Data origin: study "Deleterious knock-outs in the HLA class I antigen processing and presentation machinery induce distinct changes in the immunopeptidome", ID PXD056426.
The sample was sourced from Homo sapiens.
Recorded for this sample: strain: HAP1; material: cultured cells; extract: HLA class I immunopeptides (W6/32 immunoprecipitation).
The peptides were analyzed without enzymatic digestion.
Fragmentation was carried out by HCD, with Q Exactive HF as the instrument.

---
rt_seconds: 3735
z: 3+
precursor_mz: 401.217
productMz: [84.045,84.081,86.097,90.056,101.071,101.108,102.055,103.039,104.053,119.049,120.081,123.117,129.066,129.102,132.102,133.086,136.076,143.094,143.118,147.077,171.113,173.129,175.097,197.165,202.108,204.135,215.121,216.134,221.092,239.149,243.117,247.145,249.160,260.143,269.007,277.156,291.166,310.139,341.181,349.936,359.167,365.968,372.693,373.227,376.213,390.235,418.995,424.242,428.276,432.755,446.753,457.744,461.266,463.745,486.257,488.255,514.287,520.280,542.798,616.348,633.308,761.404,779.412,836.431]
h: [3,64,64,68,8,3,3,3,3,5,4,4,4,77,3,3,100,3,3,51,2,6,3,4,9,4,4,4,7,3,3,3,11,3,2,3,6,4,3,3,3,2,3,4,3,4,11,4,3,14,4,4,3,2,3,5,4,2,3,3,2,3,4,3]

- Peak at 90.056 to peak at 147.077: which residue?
  Difference 57.021, in line with glycine (G) (residue mass 57.021).

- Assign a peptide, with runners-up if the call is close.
  KMLDKYIYGA, 99%

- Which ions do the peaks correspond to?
  90.056 y1; 147.077 y2; 310.139 y3; 260.143 b2; 373.227 b3; 488.255 b4; 616.348 b5; 779.412 b6; 446.753 b7 2+; 129.066 y2-H2O; 243.117 b2-NH3; 761.404 b6-H2O; 101.108 a1; 221.092 internal-YG; 249.160 internal-YI-CO; 277.156 internal-YI; 520.280 internal-LDKY; 84.081 Imm-K-NH3; 86.097 Imm-L/I; 104.053 Imm-M; 136.076 Imm-Y